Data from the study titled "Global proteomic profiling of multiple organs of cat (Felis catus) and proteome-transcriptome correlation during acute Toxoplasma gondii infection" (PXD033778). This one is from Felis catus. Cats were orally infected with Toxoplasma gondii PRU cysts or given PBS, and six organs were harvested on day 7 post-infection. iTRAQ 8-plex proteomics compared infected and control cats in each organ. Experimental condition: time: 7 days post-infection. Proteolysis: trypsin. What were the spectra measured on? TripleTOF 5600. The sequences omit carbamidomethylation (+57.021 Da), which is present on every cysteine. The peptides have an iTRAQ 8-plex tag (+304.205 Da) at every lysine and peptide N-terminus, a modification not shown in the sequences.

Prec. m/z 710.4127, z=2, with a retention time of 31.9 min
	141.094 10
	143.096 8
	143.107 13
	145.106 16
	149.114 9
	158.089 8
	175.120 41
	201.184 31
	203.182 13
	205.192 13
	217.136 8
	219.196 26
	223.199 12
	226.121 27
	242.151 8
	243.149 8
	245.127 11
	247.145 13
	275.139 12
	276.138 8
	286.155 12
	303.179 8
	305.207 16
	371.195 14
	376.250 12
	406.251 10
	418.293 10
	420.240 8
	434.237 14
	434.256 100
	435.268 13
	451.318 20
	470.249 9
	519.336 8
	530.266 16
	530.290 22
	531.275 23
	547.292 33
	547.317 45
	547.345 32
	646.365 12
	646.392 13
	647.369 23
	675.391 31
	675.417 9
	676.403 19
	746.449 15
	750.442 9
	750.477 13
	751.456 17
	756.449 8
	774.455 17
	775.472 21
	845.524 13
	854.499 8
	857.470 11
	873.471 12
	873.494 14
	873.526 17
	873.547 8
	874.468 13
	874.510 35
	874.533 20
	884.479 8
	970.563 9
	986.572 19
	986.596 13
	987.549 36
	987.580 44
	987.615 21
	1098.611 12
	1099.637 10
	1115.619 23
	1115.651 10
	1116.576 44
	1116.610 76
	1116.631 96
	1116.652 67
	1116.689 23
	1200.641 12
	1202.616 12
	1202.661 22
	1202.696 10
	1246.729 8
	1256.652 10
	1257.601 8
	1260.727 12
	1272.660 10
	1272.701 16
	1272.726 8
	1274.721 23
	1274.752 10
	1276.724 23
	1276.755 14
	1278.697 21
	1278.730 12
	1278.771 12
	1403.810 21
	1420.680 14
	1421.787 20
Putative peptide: EIQVVPFQR (confidence 99%)
PTMs: only the fixed ones
Elemental formula: C58[13C]7H106N17[15N]O17
Monoisotopic mass: 1418.8189 Da
Error: -5.6 ppm
Explained intensity: 20%
Bond coverage: 7 of 8
Observed mass: 1418.811 Da
Ion assignments:
ion	m/z
b1	434.256
y1	175.120
y4	547.292
b2	547.345
b3	675.391
y8	986.572
b4	774.455
b5	873.526
y4-NH3	530.266
y7	873.494
y5	646.365
y2-NH3	286.155
b7-H2O	1099.637
a2	519.336
b4-H2O	756.449
y2	303.179